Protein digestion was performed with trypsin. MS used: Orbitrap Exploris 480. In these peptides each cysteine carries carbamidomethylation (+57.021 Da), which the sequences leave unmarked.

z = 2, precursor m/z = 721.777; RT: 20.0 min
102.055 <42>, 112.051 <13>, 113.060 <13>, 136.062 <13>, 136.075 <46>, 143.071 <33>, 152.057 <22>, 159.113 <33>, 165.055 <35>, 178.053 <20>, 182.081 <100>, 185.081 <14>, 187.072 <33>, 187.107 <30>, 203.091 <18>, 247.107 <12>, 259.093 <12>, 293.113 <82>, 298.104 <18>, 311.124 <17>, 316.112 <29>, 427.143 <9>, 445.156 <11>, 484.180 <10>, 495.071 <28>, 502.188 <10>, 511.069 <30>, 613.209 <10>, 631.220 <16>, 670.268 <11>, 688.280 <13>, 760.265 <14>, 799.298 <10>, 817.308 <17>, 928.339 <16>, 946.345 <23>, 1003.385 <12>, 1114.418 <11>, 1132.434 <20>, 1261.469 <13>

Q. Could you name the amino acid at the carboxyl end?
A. Y, that is, tyrosine.

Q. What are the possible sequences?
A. SVEGEGEEEGEEY, secure, 99%

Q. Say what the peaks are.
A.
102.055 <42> Imm-E, 112.051 <13> none, 113.060 <13> none, 136.062 <13> none, 136.075 <46> Imm-Y, 143.071 <33> none, 152.057 <22> none, 159.113 <33> a2, 165.055 <35> none, 178.053 <20> none, 182.081 <100> y1, 185.081 <14> none, 187.072 <33> EG internal, 187.107 <30> b2, 203.091 <18> none, 247.107 <12> none, 259.093 <12> EE internal, 293.113 <82> y2-18, 298.104 <18> EGE-18 internal, 311.124 <17> y2, 316.112 <29> EGE internal, 427.143 <9> none, 445.156 <11> EGEE internal, 484.180 <10> none, 495.071 <28> none, 502.188 <10> none, 511.069 <30> none, 613.209 <10> none, 631.220 <16> none, 670.268 <11> b7-18, 688.280 <13> b7, 760.265 <14> none, 799.298 <10> none, 817.308 <17> none, 928.339 <16> none, 946.345 <23> none, 1003.385 <12> b10, 1114.418 <11> b11-18, 1132.434 <20> b11, 1261.469 <13> b12